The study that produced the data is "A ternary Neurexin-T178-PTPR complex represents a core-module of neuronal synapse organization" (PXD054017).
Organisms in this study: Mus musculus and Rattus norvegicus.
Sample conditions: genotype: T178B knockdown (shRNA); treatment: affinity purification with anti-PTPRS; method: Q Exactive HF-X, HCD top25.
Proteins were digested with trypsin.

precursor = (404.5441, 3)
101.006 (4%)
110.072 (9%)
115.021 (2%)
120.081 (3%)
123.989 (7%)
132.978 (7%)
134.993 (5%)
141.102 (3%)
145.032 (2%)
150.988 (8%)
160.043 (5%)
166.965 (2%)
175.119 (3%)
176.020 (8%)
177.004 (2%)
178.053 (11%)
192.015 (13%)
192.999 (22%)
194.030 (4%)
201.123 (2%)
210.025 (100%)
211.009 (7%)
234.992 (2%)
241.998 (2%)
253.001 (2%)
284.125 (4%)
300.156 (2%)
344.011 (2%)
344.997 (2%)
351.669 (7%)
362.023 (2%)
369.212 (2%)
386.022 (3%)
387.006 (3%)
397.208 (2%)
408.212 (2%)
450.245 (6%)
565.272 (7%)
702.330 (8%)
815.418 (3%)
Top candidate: PADIIHDFQR
Est. probability: 0.99
Also possible: none close
Modified residues: none
Chemical formula: C54H82N16O16
Calculated monoisotopic mass: 1210.6095 Da
Bond coverage: 6 of 9
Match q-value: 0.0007
Peptide ends: one end was not made by the enzyme
Annotated peaks: 175.119 -> y_1 | 450.245 -> y_3 | 565.272 -> y_4 | 702.330 -> y_5 | 351.669 -> y_5^2 | 815.418 -> y_6 | 408.212 -> y_6^2 | 284.125 -> b_3 | 397.208 -> b_4 | 141.102 -> a_2 | 369.212 -> a_4 | 110.072 -> imm(H) | 120.081 -> imm(F)